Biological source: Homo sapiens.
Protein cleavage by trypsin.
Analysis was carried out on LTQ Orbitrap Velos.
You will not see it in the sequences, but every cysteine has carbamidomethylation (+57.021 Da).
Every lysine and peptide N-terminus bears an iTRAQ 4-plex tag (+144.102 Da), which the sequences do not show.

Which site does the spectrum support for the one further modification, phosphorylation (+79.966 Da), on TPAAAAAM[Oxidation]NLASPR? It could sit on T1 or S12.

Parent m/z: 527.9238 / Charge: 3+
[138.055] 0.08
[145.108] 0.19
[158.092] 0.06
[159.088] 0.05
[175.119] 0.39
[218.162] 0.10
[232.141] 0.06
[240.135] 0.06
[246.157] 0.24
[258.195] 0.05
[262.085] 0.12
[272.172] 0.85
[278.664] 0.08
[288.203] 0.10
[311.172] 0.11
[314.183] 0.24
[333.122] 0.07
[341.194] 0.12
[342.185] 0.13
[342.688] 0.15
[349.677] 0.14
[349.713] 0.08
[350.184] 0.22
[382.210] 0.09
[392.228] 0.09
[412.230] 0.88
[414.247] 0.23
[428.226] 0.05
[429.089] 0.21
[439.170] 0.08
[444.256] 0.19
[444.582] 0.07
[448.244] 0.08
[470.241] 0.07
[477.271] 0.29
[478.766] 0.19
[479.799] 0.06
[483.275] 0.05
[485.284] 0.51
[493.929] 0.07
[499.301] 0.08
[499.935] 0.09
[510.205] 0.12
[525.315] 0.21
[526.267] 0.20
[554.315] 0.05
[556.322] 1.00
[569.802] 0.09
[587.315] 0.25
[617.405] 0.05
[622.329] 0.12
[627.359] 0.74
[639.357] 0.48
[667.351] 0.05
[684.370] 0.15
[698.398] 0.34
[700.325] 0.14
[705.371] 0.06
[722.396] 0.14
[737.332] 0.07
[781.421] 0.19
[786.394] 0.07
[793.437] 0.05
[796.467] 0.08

Site = S12; peptide = TPAAAAAM[Oxidation]NLAS[Phospho]PR. b4 at 485.284, b5 at 556.322 and b6 at 627.359: consistent with S12, not with T1.

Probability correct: 99%
Fragment assignments: 175.119 y1 | 272.172 y2 | 439.170 y3 | 510.205 y4 | 737.332 y6 | 246.157 b1 | 414.247 b3 | 485.284 b4 | 556.322 b5 | 627.359 b6 | 698.398 b7 | 158.092 y1-NH3 | 341.194 y3-H3PO4 | 412.230 y4-H3PO4 | 525.315 y5-H3PO4 | 639.357 y6-H3PO4 | 786.394 y7-H3PO4 | 218.162 a1 | 240.135 int(PAA) | 262.085 int(M[Oxidation]N) | 311.172 int(PAAA) | 333.122 int(AM[Oxidation]N) | 382.210 int(PAAAA) | 145.108 intact tag